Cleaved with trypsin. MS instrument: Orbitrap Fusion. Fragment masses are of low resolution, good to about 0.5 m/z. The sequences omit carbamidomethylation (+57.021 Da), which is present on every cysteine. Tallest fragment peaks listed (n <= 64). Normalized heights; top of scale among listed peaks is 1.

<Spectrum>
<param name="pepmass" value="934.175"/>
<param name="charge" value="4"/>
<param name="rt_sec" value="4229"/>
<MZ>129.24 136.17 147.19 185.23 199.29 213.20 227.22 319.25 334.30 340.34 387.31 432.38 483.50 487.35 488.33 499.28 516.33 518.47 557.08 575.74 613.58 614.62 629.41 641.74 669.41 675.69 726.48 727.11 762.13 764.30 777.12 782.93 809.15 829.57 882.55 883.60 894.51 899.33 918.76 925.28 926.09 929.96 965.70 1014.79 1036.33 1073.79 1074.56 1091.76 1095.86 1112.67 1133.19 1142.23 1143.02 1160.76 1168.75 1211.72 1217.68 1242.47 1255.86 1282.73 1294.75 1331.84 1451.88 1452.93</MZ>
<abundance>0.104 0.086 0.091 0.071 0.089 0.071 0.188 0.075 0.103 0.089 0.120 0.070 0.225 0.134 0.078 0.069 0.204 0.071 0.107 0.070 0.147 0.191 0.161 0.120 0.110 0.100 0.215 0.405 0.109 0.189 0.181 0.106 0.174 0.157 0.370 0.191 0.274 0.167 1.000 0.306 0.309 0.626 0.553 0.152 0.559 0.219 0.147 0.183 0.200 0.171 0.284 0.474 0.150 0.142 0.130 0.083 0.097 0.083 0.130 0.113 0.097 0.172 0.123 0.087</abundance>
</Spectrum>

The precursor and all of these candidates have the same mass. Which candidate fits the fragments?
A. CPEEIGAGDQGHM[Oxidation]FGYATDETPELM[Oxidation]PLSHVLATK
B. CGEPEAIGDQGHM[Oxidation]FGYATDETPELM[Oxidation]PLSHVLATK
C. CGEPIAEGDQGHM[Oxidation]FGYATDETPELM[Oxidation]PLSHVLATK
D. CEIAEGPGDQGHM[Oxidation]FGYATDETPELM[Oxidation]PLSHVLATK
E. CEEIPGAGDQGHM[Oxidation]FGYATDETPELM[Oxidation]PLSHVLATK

CPEEIGAGDQGHM[Oxidation]FGYATDETPELM[Oxidation]PLSHVLATK (A). Matched b and y ions per candidate: 24 for A, 20 for B, 21 for C, 20 for D and 21 for E.

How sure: 99%
Fragment annotation: y1 = 147.19, y3 = 319.25, y4 = 432.38, y9 = 965.70, y9^2 = 483.50, y10 = 1112.67, y10^2 = 557.08, y11^2 = 613.58, y13 = 1451.88, y13^2 = 726.48, y14^2 = 777.12, y16^2 = 899.33, y21^2 = 1168.75, y22^2 = 1242.47, y30^3 = 1073.79, b3 = 387.31, b4 = 516.33, b5 = 629.41, b17^2 = 918.76, b20^2 = 1091.76, b21^2 = 1142.23, y1-18 = 129.24, b4-17 = 499.28, b21-18^2 = 1133.19, p-18^4 = 929.96, Y immonium = 136.17, y13 M+1 = 1452.93